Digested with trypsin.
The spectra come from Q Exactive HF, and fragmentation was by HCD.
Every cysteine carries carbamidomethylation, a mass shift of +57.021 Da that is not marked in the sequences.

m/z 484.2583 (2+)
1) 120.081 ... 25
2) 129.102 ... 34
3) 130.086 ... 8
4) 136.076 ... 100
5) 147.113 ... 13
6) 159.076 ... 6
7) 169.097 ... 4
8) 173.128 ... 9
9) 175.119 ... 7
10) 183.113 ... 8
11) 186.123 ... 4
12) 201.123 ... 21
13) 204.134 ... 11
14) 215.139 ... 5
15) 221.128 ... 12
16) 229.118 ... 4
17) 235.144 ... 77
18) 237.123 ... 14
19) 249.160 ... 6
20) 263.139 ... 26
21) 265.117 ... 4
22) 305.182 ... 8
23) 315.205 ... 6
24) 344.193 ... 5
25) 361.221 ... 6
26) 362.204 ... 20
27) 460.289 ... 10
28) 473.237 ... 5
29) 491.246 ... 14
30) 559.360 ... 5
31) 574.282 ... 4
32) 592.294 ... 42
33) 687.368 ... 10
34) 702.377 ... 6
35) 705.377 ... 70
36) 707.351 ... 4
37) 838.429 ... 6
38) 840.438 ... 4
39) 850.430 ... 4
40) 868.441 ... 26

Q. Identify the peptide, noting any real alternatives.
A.
#1 VYLTEGTGK | 99%

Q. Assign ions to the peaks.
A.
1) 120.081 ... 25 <n/a>
2) 129.102 ... 34 <y1-H2O>
3) 130.086 ... 8 <y1-NH3>
4) 136.076 ... 100 <immonium Y>
5) 147.113 ... 13 <y1>
6) 159.076 ... 6 <internal GT>
7) 169.097 ... 4 <n/a>
8) 173.128 ... 9 <n/a>
9) 175.119 ... 7 <n/a>
10) 183.113 ... 8 <n/a>
11) 186.123 ... 4 <y2-H2O>
12) 201.123 ... 21 <n/a>
13) 204.134 ... 11 <y2>
14) 215.139 ... 5 <internal LT>
15) 221.128 ... 12 <n/a>
16) 229.118 ... 4 <n/a>
17) 235.144 ... 77 <a2>
18) 237.123 ... 14 <y5-H2O^2>
19) 249.160 ... 6 <n/a>
20) 263.139 ... 26 <b2>
21) 265.117 ... 4 <n/a>
22) 305.182 ... 8 <y3>
23) 315.205 ... 6 <n/a>
24) 344.193 ... 5 <y4-H2O>
25) 361.221 ... 6 <n/a>
26) 362.204 ... 20 <y4>
27) 460.289 ... 10 <n/a>
28) 473.237 ... 5 <y5-H2O>
29) 491.246 ... 14 <y5>
30) 559.360 ... 5 <n/a>
31) 574.282 ... 4 <y6-H2O>
32) 592.294 ... 42 <y6>
33) 687.368 ... 10 <y7-H2O>
34) 702.377 ... 6 <n/a>
35) 705.377 ... 70 <y7>
36) 707.351 ... 4 <n/a>
37) 838.429 ... 6 <n/a>
38) 840.438 ... 4 <n/a>
39) 850.430 ... 4 <y8-H2O>
40) 868.441 ... 26 <y8>

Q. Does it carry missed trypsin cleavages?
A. No, none.

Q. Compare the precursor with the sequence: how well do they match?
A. The calculated value is m/z 484.2584, and the resulting error is -0.2 ppm.